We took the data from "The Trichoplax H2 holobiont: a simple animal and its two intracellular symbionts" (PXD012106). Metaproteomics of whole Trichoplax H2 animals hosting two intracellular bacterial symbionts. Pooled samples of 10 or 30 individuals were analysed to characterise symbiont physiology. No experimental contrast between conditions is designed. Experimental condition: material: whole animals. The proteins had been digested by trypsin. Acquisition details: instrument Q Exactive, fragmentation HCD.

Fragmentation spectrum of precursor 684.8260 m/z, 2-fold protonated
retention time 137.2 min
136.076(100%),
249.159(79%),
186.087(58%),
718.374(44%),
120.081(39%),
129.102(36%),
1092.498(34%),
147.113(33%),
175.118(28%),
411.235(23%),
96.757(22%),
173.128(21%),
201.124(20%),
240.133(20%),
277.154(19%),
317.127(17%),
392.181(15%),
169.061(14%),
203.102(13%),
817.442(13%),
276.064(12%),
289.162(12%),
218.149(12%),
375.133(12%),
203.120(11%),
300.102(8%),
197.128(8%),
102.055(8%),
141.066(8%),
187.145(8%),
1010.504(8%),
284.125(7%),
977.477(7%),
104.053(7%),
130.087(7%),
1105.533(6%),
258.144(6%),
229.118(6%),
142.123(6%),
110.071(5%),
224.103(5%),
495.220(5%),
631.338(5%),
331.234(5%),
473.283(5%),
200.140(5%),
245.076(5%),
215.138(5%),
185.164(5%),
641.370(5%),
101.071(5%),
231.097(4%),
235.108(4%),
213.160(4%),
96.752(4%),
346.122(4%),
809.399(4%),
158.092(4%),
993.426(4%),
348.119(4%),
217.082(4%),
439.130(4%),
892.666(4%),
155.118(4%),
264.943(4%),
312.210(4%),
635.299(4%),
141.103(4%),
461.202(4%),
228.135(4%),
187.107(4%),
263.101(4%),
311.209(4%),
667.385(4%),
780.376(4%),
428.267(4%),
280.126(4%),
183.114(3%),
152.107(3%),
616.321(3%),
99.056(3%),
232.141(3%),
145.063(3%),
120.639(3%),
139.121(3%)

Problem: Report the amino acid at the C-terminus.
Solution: It is lysine (K).

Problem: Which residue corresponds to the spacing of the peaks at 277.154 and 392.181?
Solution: Subtraction gives 115.027, which matches the residue mass of aspartate (D) (115.027).

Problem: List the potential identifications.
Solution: LYDC(+57.02)VSANDLAK (0.99)

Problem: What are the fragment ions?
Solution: y1 147.11, y2 218.15, y3 331.23, y6 631.34, y7 718.37, y8 817.44, y9 977.48, y10 1092.50, b2 277.15, b3 392.18, y1-H2O 129.10, y1-NH3 130.09, y2-H2O 200.14, y2-NH3 201.12, a2 249.16, internal-VSA-H2O 240.13, internal-VSA 258.14, internal-DC(+57.02)V 375.13, internal-YDC(+57.02) 439.13, imm. Y 136.08

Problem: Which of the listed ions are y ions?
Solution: y1, y2, y3, y6, y7, y8, y9 and y10.

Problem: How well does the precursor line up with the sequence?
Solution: That is an error of -1.2 ppm, since the calculated m/z is 684.8268.